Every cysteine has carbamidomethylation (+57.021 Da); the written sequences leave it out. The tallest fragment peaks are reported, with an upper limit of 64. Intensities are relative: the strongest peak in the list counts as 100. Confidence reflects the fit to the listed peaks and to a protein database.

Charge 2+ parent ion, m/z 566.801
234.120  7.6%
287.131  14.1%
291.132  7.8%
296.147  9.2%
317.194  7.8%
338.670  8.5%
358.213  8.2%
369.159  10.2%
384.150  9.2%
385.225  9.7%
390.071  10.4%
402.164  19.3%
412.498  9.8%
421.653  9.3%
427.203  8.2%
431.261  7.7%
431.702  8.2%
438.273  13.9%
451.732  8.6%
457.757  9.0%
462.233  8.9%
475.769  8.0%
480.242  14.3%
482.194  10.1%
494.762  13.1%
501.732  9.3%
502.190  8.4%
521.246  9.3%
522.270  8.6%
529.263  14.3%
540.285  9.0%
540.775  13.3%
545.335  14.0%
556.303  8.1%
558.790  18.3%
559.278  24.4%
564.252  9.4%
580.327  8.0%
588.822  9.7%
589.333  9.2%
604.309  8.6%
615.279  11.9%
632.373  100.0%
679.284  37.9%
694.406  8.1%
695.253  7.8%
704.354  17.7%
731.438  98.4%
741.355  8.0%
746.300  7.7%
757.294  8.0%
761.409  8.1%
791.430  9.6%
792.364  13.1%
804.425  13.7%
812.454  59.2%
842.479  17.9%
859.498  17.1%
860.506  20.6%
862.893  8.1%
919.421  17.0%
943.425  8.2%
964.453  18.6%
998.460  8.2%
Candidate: DSAQVSSALVR (90%)
Calculated monoisotopic mass: 1131.5884 Da
Intensity explained: 29%
Bond coverage: 4 of 10
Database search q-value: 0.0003
Taxon: Brucella abortus
Measured neutral mass: 1131.587 Da
Order not fixed by the main ion series: D1-A3, S7-R11
Matched peaks:
b4-H2O	384.150
b4	402.164
y5	545.335
y6	632.373
y7	731.438
y8-NH3	842.479
y8	859.498

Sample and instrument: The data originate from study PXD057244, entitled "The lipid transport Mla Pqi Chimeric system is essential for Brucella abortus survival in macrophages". Material from Brucella abortus was analysed. The sample: material: cell lysate; extract: Strep-tag affinity pull-down of MpcA (MagStrep XT beads). The protein sample was treated with trypsin for digestion. The instrument used was timsTOF Pro.